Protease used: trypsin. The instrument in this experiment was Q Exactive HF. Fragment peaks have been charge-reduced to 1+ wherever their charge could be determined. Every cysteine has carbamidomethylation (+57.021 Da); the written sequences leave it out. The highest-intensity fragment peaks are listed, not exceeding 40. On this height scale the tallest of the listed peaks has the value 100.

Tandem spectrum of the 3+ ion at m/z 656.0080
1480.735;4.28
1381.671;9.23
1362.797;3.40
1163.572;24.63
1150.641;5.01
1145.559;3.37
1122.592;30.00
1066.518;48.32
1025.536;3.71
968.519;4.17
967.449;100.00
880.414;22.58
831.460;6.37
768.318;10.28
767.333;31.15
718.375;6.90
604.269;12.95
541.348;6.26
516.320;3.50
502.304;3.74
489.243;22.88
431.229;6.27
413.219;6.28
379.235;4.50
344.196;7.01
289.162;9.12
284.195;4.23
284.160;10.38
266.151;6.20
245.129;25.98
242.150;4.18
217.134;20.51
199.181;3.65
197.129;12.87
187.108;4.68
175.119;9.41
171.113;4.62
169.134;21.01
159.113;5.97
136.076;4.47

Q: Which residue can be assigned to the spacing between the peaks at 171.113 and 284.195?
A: The two peaks differ by 113.082; this matches leucine or isoleucine (L/I), residue mass 113.084.

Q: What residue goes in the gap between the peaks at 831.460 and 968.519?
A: Delta = 137.059; match: histidine (H) (residue mass 137.059).

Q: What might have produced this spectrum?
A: IGLAMVSGDPGHLTDVLDR, probability 0.99

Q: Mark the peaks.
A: y1 at 175.12, y4 at 502.30, y6 at 718.38, y7 at 831.46, y8 at 968.52, y9 at 1025.54, y10 at 1122.59, y13 at 1381.67, y14 at 1480.74, b2 at 171.11, b3 at 284.20

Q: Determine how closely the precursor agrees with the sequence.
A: Calculated m/z 656.0069 implies an error of +1.6 ppm.

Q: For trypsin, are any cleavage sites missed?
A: There are none.